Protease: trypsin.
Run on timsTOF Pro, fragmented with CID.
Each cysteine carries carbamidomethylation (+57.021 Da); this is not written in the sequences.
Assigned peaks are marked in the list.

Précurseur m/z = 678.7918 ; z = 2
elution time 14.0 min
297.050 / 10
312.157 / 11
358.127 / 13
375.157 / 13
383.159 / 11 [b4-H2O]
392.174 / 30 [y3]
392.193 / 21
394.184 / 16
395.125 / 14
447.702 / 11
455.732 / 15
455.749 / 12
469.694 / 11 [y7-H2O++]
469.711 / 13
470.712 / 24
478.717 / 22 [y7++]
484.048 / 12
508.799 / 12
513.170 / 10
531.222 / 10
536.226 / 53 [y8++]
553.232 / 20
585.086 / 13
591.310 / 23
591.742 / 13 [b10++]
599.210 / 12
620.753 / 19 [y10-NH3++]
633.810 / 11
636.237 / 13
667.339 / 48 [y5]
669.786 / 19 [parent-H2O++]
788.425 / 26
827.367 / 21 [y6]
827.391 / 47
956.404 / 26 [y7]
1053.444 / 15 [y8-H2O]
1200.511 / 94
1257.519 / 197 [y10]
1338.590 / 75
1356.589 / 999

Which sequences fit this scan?
VGEDECFKCGR (high)

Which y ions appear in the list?
y3, y5, y6, y7, y8 and y10.